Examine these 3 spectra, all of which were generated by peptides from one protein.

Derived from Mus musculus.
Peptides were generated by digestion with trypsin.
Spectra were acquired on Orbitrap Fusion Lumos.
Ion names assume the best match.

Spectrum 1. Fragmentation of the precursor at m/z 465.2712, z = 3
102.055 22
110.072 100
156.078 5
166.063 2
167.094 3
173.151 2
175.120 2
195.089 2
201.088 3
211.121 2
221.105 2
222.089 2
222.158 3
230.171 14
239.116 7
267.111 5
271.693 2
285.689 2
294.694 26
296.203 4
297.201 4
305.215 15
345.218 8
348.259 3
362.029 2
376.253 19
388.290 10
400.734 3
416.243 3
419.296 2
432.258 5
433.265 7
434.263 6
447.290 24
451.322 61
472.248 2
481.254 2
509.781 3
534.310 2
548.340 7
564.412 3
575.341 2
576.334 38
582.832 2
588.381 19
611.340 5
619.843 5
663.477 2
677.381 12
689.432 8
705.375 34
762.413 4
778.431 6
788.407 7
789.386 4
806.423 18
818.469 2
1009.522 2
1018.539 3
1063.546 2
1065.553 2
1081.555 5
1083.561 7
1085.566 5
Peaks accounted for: [(451.32, "y1 +K[+304.2071]"), (588.38, "y2 +H"), (294.69, "y2++"), (689.43, "y3 +T"), (345.22, "y3++"), (818.47, "y4 +E"), (509.78, "y6++ +AE"), (376.25, "b1 +[+304.2071]-A"), (447.29, "b2 +A"), (576.33, "b3 +E"), (705.38, "b4 +E"), (806.42, "b5 +T"), (472.25, "b6++ +H"), (400.73, "y4-H2O++"), (788.41, "b5-H2O"), (348.26, "a1"), (419.30, "a2"), (548.34, "a3"), (677.38, "a4"), (778.43, "a5"), (201.09, "int AE"), (211.12, "int TH-CO"), (221.11, "int TH-H2O"), (239.12, "int TH"), (102.06, "imm E"), (110.07, "imm H"), (305.22, "intact tag")]
Top hit: [+304.2071]-AAEETHK[+304.2071]
Confidence: 0.99

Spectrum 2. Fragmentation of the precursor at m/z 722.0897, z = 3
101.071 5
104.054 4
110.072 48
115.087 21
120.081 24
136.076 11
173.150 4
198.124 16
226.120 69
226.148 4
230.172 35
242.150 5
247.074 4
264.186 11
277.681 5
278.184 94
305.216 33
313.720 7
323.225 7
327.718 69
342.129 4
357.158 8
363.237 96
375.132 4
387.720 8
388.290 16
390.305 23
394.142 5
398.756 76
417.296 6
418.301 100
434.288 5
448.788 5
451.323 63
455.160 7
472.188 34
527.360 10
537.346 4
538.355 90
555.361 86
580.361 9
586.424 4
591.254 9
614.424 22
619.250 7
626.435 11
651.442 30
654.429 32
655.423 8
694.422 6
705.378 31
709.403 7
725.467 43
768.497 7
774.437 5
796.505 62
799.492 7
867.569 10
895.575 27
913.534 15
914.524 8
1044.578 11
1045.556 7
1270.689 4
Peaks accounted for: [(451.32, "y1 +K[+304.2071]"), (538.36, "y2 +S"), (651.44, "y3 +I"), (913.53, "y5 +DF"), (1044.58, "y6 +M"), (418.30, "b1 +[+304.2071]-I"), (555.36, "b2 +H"), (278.18, "b2++"), (654.43, "b3 +V"), (327.72, "b3++"), (725.47, "b4 +A"), (363.24, "b4++"), (796.51, "b5 +A"), (398.76, "b5++"), (895.58, "b6 +V"), (537.35, "b2-H2O"), (390.31, "a1"), (626.44, "a3"), (198.12, "int PQ-CO"), (226.12, "int PQ"), (242.15, "int VAA"), (247.07, "int MD"), (357.16, "int PQM"), (394.14, "int MDF"), (472.19, "int PQMD"), (101.07, "imm Q"), (104.05, "imm M"), (110.07, "imm H"), (120.08, "imm F"), (305.22, "intact tag")]
Top hit: [+304.2071]-IHVAAVPQMDFISK[+304.2071]
Confidence: 0.99

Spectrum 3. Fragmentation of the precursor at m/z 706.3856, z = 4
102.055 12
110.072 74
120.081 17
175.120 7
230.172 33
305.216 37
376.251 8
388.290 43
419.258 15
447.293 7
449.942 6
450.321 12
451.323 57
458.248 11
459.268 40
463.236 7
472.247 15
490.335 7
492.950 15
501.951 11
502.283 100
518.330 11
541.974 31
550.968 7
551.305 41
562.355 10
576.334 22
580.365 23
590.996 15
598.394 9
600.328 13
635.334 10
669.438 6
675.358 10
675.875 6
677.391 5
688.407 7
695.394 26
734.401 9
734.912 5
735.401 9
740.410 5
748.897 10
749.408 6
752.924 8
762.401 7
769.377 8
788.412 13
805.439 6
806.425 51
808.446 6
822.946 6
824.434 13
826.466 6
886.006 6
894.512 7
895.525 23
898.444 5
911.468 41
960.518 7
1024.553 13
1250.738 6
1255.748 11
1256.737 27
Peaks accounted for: [(451.32, "y1 +K[+304.2071]"), (580.37, "y2 +E"), (695.39, "y3 +D"), (824.43, "y4 +E"), (911.47, "y5 +S"), (1024.55, "y6 +I"), (376.25, "b1 +[+304.2071]-A"), (447.29, "b2 +A"), (576.33, "b3 +E"), (806.43, "b5 +ET"), (472.25, "b6++ +H"), (459.27, "b7+++ +K[+304.2071]"), (752.92, "b8++ +E"), (502.28, "b8+++"), (551.31, "b9+++ +F"), (600.33, "b10+++ +F"), (562.36, "y2-H2O"), (788.41, "b5-H2O"), (463.24, "b6-H2O++"), (102.06, "imm E"), (110.07, "imm H"), (120.08, "imm F"), (305.22, "intact tag")]
Top hit: [+304.2071]-AAEETHK[+304.2071]EFFISEDEK[+304.2071]
Confidence: 0.99

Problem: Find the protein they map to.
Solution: tRNA wybutosine-synthesizing protein 5 (Tyw5, A2RSX7).

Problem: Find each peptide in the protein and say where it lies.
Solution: IHVAAVPQMDFISK (60-73), AAEETHK (89-95), AAEETHKEFFISEDEK (89-104).

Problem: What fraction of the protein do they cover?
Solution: They account for 30 of the protein's 315 residues (10%).